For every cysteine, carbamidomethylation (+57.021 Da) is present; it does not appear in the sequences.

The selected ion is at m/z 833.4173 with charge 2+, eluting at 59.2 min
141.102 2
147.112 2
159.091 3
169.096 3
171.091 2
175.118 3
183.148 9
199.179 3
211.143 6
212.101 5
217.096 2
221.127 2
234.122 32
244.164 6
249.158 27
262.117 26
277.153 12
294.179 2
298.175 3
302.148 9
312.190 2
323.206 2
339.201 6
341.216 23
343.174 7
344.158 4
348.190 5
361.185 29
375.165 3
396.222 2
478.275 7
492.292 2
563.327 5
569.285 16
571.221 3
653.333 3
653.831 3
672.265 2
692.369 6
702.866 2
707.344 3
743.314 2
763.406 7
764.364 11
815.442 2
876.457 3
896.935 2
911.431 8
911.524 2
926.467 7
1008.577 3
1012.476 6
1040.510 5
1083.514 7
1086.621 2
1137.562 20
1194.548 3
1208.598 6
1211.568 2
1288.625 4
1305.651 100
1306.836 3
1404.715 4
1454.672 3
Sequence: NFVPAPNYAEAFLGR (near certain, 99%)
Mods: none; Chemical formula: C78H112N20O21; Share of listed intensity explained: 60%; Cleavages seen: 11 of 14; Residues the ladder does not order: N1-F2, F12-G14
Peak assignments:
141.10	internal-PA-CO
169.10	internal-PA
175.12	y1
212.10	internal-PN
234.12	a2
262.12	b2
343.17	b3-H2O
344.16	b3-NH3
361.19	b3
375.17	internal-PNY
492.29	y4
563.33	y5
569.29	y10++
653.33	y12++
653.83	y12++ isotope
692.37	y6
702.87	y13++
763.41	y7
926.47	y8
1040.51	y9
1137.56	y10
1208.60	y11
1288.63	y12-NH3
1305.65	y12
1404.72	y13

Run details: The protein sample was treated with trypsin for digestion. Run on Orbitrap Fusion Lumos, fragmented with HCD.